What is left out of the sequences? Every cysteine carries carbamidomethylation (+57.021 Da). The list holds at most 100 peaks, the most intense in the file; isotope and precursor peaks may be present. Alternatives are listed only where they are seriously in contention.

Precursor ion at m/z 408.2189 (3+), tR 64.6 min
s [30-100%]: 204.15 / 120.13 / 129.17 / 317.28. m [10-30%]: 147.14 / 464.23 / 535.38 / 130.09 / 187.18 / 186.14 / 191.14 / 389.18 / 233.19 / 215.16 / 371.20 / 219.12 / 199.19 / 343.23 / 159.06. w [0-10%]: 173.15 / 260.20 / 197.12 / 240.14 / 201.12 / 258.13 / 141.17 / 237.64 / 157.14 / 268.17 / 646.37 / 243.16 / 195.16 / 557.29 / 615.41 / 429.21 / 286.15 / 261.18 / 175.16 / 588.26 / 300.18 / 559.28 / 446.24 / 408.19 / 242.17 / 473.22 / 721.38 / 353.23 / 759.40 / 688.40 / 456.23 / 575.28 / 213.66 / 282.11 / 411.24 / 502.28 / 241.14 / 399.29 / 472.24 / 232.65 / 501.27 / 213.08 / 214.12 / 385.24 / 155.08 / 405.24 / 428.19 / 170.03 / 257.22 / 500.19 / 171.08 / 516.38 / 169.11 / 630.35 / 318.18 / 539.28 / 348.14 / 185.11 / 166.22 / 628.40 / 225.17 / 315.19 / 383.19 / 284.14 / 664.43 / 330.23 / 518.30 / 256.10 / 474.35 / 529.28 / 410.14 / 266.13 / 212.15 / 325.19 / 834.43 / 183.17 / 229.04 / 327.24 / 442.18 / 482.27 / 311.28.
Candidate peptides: {"MKEIGEAFLGK": "99%"}
Molecular formula: C55H91N13O16S; Theoretical neutral mass: 1221.6427 Da; Mass error: -6.4 ppm; Matched intensity: 55%; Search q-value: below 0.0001; Measured neutral mass: 1221.635 Da
Matched peaks: y2 at 204.15, imm(F) at 120.13, y1-H2O at 129.17, y3 at 317.28, y1 at 147.14, y4 at 464.23, y5 at 535.38, y2-NH3 at 187.18, y2-H2O at 186.14, b3 at 389.18, b3-H2O or b7-H2O++ at 371.20, y3++ at 159.06, b2 at 260.20, b5 at 559.28, b2-H2O at 242.17, y7 at 721.38, b7 at 759.40, b6 at 688.40, b4 at 502.28, y6 at 664.43, y8 at 834.43

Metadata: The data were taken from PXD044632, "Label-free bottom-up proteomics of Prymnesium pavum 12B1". The sample analysed here came from Prymnesium parvum. enzyme=trypsin. MS/MS on Orbitrap Fusion, fragmentation by HCD. Expect fragment mass errors of up to 0.5 m/z.